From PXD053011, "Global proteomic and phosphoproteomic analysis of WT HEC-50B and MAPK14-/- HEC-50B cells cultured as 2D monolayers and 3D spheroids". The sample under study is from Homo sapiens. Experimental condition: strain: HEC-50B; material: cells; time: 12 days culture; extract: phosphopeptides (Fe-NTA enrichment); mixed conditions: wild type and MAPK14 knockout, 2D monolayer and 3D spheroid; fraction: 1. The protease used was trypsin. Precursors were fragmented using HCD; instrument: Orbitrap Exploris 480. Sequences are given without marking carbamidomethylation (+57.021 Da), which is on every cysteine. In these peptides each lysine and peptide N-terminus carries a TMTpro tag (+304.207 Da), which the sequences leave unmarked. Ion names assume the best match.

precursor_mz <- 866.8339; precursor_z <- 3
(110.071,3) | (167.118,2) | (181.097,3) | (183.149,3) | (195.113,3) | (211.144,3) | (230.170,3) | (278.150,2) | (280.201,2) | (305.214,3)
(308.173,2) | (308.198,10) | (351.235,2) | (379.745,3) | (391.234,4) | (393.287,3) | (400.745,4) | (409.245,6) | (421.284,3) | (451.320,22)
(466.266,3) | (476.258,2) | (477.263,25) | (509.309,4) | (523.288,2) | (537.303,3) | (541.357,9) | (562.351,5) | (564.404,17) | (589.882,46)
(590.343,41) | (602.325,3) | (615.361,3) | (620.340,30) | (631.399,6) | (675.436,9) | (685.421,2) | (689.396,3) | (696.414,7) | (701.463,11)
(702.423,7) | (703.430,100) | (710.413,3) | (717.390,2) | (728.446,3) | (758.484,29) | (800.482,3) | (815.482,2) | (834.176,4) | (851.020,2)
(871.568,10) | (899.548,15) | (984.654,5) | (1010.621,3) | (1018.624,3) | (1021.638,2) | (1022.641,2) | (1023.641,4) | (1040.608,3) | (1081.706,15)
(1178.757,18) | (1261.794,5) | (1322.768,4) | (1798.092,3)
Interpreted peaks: 110.07: immonium H; 167.12: internal-PP-CO; 183.15: internal-IP-CO; 195.11: internal-PP; 211.14: internal-IP; 305.21: intact tag; 308.17: internal-IGH; 308.20: internal-IPP; 351.24: y3^2; 379.75: y4^2; 409.25: internal-PPLT; 421.28: internal-IIPP; 451.32: y1; 466.27: internal-PPLTG; 477.26: b2; 537.30: internal-PPLTGA; 541.36: y7^2; 562.35: a3; 564.40: y2; 589.88: y8^2; 590.34: b3; 615.36: internal-PPLIGH; 631.40: y9-H3PO4^2; 675.44: a4; 685.42: b4-H2O; 701.46: y3; 703.43: b4; 758.48: y4; 800.48: b5; 834.18: p-H3PO4^3; 851.02: y14-H3PO4^2; 871.57: y5; 899.55: y15-H3PO4^2; 984.65: y6; 1010.62: b7; 1081.71: y7; 1178.76: y8; 1261.79: y9-H3PO4; 1322.77: b11-H3PO4; 1798.09: y15-H3PO4
What it could be:
1. GDIIPPLTGAT(ph)PPLIGHLK (very high, 98%)
Formula: C105[13C]14H199N24[15N]4O33P
Monoisotopic mass: 2597.4843 Da
Mass error: -1.7 ppm
Bond coverage: 13 of 18
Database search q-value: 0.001
Source protein: TP53-binding protein 1 (TP53BP1, Q12888)
Protein positions: 912-930
Organism: Homo sapiens
Neutral mass: 2597.480 Da
Peptide ends: one end was not made by the enzyme